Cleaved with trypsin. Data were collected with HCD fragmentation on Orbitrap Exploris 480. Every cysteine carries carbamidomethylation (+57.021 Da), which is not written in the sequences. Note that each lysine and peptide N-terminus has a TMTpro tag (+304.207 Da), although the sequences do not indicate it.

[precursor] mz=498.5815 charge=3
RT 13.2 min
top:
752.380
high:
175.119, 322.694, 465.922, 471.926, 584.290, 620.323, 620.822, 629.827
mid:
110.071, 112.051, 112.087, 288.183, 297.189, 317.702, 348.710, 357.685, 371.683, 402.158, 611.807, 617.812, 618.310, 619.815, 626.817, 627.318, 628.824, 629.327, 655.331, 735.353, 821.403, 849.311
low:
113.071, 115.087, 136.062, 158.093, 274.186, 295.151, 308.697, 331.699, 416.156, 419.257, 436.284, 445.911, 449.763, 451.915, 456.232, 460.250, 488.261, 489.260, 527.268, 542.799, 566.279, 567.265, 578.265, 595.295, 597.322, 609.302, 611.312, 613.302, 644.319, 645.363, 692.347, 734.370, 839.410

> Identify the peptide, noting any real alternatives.
GGRS[Phospho]PAGASGHR (very strong, 99%)

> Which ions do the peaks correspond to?
y1 +R = 175.119, y4 +SGH = 456.232, y5 +A = 527.268, y6 +G = 584.290, y7 +A = 655.331, y8 +P = 752.380, b2 +GG = 419.257, b3 2+ +R = 288.183, b4 2+ +S[Phospho] = 371.683, b5 +P = 839.410, y1-NH3 = 158.093, y2-NH3 = 295.151, y6-H2O = 566.279, y6-NH3 = 567.265, y8-H2O = 734.370, y8-NH3 = 735.353, y10-H3PO4 2+ = 489.260, b4-H3PO4 2+ = 322.694, b5-H2O = 821.403, b10-H3PO4 2+ = 542.799, precursor-H3PO4 3+ = 465.922, imm. H = 110.071, imm. R-NH3 = 112.087